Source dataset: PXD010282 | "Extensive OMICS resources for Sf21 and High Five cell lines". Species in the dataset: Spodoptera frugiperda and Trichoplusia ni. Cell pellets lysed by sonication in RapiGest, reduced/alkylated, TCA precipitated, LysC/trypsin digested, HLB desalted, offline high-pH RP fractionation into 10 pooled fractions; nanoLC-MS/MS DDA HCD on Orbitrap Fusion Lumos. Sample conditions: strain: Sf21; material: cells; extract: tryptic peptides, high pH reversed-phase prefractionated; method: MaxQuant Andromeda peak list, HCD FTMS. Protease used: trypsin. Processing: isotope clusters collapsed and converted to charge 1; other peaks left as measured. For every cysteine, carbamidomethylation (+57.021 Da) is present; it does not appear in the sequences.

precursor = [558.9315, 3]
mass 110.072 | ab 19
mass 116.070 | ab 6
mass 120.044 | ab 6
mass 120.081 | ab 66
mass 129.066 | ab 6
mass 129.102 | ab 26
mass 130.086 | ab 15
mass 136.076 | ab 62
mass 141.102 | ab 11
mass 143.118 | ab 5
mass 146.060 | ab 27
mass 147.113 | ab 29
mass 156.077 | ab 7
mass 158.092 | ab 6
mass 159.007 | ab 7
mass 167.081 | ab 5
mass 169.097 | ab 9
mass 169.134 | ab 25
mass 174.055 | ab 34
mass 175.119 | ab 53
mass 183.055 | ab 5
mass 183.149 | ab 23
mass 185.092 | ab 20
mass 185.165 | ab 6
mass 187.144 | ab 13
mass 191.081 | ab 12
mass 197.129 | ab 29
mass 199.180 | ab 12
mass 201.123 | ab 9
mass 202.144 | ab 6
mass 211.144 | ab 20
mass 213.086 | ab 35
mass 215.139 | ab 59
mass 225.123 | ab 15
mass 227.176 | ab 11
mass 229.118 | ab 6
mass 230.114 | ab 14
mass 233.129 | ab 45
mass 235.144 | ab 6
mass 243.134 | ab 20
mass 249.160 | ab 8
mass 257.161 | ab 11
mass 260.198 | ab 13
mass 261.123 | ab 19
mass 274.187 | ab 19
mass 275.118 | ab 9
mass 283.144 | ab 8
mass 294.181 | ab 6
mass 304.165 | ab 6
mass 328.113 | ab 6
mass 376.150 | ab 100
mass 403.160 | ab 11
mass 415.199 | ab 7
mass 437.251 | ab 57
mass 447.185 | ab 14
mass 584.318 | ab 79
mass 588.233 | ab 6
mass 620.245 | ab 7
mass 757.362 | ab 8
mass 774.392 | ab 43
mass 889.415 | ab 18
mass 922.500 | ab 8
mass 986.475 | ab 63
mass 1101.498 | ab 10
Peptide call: ELAPYDPDW[+3.9949]FYVR
Match confidence: strong, 90%
Formula: C80H107N17O23
Mass error: +0.1 ppm
Bonds covered: 9 of 12
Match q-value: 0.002
Observed mass: 1673.773 Da
Fragment annotation:
* 120.081 = immonium F
* 136.076 = immonium Y
* 141.102 = int(AP-CO)
* 158.092 = y1-NH3
* 169.097 = int(AP)
* 175.119 = y1
* 185.092 = int(DP-CO)
* 213.086 = int(DP)
* 215.139 = a2
* 225.123 = b2-H2O
* 233.129 = int(PY-CO)
* 243.134 = b2
* 257.161 = y2-NH3
* 261.123 = int(PY)
* 274.187 = y2
* 328.113 = int(DPD)
* 376.150 = int(PYD)
* 403.160 = int(PDW[+3.9949])
* 437.251 = y3
* 447.185 = int(APYD)
* 584.318 = y4
* 588.233 = int(PYDPD)
* 757.362 = y5-NH3
* 774.392 = y5
* 889.415 = y6
* 986.475 = y7
* 1101.498 = y8